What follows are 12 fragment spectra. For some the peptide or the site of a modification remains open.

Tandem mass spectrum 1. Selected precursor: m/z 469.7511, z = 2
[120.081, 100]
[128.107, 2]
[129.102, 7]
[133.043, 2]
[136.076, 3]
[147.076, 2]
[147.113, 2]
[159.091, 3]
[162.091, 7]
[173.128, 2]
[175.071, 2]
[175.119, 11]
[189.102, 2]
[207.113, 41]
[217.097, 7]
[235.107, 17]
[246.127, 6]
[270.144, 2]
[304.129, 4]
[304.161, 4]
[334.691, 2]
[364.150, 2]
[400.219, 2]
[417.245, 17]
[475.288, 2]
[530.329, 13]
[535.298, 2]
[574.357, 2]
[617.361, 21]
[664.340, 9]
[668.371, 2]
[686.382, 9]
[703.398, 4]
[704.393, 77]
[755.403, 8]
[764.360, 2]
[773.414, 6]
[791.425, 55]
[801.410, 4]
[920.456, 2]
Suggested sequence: SFEVLGTGK via the M+1 peak - 40% or AYETAKQK - 15%
The fragments do not clearly separate these candidates.
Neutral mass: 937.488 Da (M+1 peak)
Peak labels (first sequence): 147.113 y(1) | 475.288 y(5) | 574.357 y(6) | 703.398 y(7) | 235.107 b(2) | 364.150 b(3) | 129.102 y(1)-18 | 217.097 b(2)-18 | 207.113 a(2) | 120.081 immonium F

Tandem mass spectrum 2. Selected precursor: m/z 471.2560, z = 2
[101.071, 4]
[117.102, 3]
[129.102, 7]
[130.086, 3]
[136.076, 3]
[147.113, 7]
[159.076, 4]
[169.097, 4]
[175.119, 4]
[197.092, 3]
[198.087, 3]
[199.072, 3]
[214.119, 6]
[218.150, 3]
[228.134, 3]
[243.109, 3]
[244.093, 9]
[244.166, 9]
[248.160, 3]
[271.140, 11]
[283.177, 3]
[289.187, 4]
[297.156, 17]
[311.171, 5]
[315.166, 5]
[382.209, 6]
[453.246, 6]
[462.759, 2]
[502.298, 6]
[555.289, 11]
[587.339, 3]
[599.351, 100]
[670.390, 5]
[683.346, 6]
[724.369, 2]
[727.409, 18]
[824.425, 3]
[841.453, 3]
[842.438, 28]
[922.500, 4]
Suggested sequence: VN(deam)GAPGGVAAK - 98%
Molecular formula: C40H68N12O14
Intensity explained: 68%
Bond coverage: 8 of 10
Neutral mass: 940.497 Da
Peak labels: 147.113 y(1) | 218.150 y(2) | 289.187 y(3) | 502.298 y(6) | 599.351 y(7) | 670.390 y(8) | 727.409 y(9) | 842.438 y(10) | 724.369 b(9) | 129.102 y(1)-18 | 130.086 y(1)-17 | 197.092 b(2)-18 | 169.097 internal AP | 214.119 internal GGV | 228.134 internal GVA | 244.093 internal N(deam)GA | 311.171 internal PGGV | 382.209 internal PGGVA | 453.246 internal PGGVAA

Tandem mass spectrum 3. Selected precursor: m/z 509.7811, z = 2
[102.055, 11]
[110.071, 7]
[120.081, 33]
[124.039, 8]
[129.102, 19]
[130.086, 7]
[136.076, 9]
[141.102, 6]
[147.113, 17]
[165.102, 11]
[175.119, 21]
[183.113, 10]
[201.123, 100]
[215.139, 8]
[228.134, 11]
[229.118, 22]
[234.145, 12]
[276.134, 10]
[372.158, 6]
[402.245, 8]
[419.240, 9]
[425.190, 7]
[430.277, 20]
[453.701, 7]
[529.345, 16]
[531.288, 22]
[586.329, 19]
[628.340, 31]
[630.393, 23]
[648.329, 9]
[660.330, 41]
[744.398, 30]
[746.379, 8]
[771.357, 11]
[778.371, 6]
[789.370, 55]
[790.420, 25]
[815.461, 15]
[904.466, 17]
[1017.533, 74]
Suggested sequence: INC(cam)TVGVVR via the M+1 peak - 99%
Molecular formula: C42H76N14O13S
Intensity explained: 17%
Bond coverage: 6 of 8
Neutral mass: 1017.548 Da (M+1 peak)
Peak labels: 175.119 y(1) | 430.277 y(4) | 529.345 y(5) | 630.393 y(6) | 790.420 y(7) | 904.466 y(8) | 228.134 b(2)

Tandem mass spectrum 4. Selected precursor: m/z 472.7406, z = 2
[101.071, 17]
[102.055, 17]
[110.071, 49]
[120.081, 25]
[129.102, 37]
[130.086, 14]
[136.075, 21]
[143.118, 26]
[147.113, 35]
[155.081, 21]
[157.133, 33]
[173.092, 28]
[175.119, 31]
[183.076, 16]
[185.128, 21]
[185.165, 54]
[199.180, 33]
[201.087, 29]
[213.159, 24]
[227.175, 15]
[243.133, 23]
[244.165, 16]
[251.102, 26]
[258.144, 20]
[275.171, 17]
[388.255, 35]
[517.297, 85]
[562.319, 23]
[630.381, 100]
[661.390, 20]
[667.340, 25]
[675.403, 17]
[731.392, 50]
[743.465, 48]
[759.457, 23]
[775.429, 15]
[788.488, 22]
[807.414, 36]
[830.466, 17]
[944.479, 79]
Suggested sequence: GAVQFFM(ox)K via the M+1 peak - 30%
Neutral mass: 943.467 Da (M+1 peak)
Peak labels: 147.113 y(1) | 129.102 y(1)-18 | 130.086 y(1)-17 | 101.071 a(2) | 120.081 immonium F

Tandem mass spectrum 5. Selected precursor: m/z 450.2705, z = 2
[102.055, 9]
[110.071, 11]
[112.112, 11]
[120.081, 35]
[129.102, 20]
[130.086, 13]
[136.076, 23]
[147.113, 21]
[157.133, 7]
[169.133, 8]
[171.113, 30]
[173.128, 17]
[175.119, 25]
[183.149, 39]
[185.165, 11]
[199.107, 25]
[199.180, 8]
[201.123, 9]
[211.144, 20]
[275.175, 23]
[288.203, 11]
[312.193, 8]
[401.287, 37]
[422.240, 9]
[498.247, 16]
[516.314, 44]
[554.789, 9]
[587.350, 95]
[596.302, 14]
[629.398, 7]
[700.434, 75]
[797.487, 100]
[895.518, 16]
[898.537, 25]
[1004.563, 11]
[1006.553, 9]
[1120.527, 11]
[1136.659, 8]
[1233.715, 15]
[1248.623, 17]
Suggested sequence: TPELGLLR via the M+1 peak - 60% or TPLEGLLR via the M+1 peak - 15% or TPAEKKPK via the M+1 peak - 10%
Neutral mass: 898.526 Da (M+1 peak)
Peak labels (first sequence): 175.119 y(1) | 288.203 y(2) | 401.287 y(3) | 700.434 y(6) | 797.487 y(7) | 199.107 b(2) | 171.113 a(2) | 898.537 p | 102.055 immonium E

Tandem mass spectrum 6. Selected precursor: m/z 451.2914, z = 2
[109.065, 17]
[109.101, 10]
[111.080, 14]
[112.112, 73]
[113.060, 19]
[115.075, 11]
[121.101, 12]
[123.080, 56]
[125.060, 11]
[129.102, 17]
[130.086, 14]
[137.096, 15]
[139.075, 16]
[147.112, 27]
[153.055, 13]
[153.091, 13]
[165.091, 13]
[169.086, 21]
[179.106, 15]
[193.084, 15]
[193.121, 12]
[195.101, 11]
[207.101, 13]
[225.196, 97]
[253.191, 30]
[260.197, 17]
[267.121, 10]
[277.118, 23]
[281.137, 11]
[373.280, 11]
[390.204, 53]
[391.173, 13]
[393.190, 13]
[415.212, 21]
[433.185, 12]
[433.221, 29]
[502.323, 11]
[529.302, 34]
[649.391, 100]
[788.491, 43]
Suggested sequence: (+26)-LLFELLK - 45%
Neutral mass: 900.568 Da
Peak labels: 147.112 y(1) | 260.197 y(2) | 373.280 y(3) | 502.323 y(4) | 649.391 y(5) | 253.191 b(2) | 529.302 b(4) | 129.102 y(1)-18 | 130.086 y(1)-17 | 112.112 a(1) | 225.196 a(2) | 277.118 internal FE | 390.204 internal LFE

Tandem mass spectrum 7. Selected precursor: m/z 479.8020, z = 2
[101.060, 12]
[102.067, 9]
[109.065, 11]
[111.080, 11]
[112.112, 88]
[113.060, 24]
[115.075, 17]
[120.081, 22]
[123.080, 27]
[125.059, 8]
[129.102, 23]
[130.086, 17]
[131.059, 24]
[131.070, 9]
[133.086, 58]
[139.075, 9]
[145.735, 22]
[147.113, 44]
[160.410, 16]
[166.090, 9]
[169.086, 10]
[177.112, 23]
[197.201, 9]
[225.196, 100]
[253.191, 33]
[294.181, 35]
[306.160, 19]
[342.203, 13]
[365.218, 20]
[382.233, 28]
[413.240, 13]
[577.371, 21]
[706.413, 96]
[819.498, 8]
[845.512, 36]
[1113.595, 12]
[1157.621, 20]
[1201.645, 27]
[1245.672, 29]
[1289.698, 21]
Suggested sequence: (+26)-ILEVLAFK - 85%
Intensity explained: 54%
Bond coverage: 6 of 7
Neutral mass: 957.589 Da
Peak labels: 147.113 y(1) | 294.181 y(2) | 365.218 y(3) | 577.371 y(5) | 706.413 y(6) | 819.498 y(7) | 253.191 b(2) | 382.233 b(3) | 129.102 y(1)-18 | 130.086 y(1)-17 | 112.112 a(1) | 225.196 a(2) | 342.203 internal LEV | 413.240 internal EVLA | 120.081 immonium F

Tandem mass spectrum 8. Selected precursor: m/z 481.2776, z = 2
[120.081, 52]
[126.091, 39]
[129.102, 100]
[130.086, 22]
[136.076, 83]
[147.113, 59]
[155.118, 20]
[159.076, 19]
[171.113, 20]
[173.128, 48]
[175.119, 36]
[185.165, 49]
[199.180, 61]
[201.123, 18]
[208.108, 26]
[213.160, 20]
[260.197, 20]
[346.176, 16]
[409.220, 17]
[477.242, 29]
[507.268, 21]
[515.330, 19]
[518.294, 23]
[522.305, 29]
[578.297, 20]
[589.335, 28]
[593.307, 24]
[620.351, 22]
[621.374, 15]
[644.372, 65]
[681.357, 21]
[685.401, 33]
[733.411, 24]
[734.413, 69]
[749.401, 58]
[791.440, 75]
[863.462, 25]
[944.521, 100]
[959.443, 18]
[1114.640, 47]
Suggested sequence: (ac)-KFELVQR - 70% or K(ac)FELVQR - 15%
Too few site-determining ions to place the modification firmly.
Neutral mass: 960.541 Da
Peak labels (first sequence): 175.119 y(1) | 515.330 y(4) | 644.372 y(5) | 791.440 y(6) | 171.113 b(1) | 120.081 immonium F

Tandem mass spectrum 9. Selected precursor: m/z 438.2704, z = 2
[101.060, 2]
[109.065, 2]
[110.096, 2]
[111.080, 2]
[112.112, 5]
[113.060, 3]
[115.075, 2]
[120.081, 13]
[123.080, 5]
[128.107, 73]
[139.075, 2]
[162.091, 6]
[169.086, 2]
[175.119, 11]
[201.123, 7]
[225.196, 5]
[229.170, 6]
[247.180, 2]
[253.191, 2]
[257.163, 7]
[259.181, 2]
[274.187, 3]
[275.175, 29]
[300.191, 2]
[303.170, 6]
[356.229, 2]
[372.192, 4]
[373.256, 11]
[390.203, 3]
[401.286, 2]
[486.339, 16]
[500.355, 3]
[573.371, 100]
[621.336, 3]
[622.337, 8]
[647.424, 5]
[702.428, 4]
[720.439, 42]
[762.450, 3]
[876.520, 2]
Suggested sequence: (ac)-LFSIVVR - 85%
Molecular formula: C42H70N10O10
Intensity explained: 82%
Bond coverage: 6 of 6
Neutral mass: 874.526 Da
Peak labels: 175.119 y(1) | 274.187 y(2) | 373.256 y(3) | 486.339 y(4) | 573.371 y(5) | 720.439 y(6) | 303.170 b(2) | 390.203 b(3) | 257.163 y(2)-17 | 356.229 y(3)-17 | 702.428 y(6)-18 | 372.192 b(3)-18 | 128.107 a(1) | 275.175 a(2) | 201.123 internal SI | 300.191 internal SIV | 120.081 immonium F

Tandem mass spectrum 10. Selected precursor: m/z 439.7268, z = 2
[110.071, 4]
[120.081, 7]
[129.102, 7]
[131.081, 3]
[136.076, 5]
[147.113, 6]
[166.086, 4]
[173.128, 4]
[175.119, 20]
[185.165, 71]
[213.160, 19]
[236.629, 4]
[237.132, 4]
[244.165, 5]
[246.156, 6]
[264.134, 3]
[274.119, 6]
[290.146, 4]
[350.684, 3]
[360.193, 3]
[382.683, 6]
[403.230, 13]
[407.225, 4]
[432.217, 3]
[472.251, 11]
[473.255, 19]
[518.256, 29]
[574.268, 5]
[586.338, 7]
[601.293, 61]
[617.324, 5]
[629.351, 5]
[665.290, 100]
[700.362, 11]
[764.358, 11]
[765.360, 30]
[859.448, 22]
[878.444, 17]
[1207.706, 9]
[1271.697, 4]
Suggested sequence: LVM(ox)DLDR via the M+1 peak - 99%
Molecular formula: C36H64N10O13S
Intensity explained: 69%
Bond coverage: 6 of 6
Neutral mass: 877.439 Da (M+1 peak)
Peak labels: 175.119 y(1) | 290.146 y(2) | 403.230 y(3) | 518.256 y(4) | 665.290 y(5) | 764.358 y(6) | 382.683 y(6)(2+) | 213.160 b(2) | 360.193 b(3) | 601.293 y(5)-64 | 700.362 y(6)-64 | 350.684 y(6)-64(2+) | 185.165 a(2) | 407.225 p-64(2+) | 765.360 y(6) M+1

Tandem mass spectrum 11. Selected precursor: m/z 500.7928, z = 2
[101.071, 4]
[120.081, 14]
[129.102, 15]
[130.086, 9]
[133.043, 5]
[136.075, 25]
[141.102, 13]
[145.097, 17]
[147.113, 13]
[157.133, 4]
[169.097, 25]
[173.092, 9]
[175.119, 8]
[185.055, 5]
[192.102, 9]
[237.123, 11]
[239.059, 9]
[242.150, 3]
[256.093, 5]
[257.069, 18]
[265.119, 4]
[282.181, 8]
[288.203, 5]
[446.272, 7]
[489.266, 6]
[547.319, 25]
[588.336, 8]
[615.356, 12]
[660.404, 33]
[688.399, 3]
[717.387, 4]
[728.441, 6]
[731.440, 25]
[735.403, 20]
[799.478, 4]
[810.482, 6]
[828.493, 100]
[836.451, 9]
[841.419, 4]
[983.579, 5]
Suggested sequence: TAPALTLTGR - 99%
Molecular formula: C43H77N13O14
Intensity explained: 54%
Bond coverage: 6 of 9
Neutral mass: 999.571 Da
Peak labels: 175.119 y(1) | 446.272 y(4) | 547.319 y(5) | 660.404 y(6) | 731.440 y(7) | 828.493 y(8) | 173.092 b(2) | 810.482 y(8)-18 | 145.097 a(2) | 242.150 a(3) | 141.102 internal AP-28 | 169.097 internal AP | 282.181 internal PAL

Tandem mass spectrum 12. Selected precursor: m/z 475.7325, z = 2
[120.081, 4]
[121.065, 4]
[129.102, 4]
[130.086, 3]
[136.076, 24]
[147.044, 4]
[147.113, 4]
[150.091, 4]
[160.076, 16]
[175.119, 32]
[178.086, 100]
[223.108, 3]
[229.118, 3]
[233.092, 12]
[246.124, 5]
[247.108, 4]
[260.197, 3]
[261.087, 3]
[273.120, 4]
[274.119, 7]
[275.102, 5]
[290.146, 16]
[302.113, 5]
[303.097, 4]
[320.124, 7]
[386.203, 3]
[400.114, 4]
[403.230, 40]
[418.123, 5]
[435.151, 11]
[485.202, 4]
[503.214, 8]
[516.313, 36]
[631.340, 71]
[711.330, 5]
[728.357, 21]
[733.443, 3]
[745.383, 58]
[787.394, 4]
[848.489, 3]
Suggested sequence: (ac)-YNDLLDR - 80%
Neutral mass: 949.450 Da
Peak labels: 175.119 y(1) | 290.146 y(2) | 403.230 y(3) | 516.313 y(4) | 631.340 y(5) | 745.383 y(6) | 320.124 b(2) | 435.151 b(3) | 273.120 y(2)-17 | 386.203 y(3)-17 | 728.357 y(6)-17 | 302.113 b(2)-18 | 303.097 b(2)-17 | 418.123 b(3)-17 | 178.086 a(1) | 229.118 internal DL | 136.076 immonium Y

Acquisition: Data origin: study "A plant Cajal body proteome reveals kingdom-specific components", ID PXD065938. The sample was taken from Nicotiana benthamiana. Formaldehyde-fixed leaves; FANS then FAPS of CoilinA-GFP particles, ultracentrifugation; or TurboID biotin labelling with streptavidin enrichment. SDS-PAGE in-gel digestion, C18 StageTips; nanoLC-MS/MS on Exploris 480 (top20 HCD) or Q Exactive HF (top7). The peptides come from proteins digested with trypsin. Where isotope peaks gave a fragment's charge, it was converted to its singly charged m/z.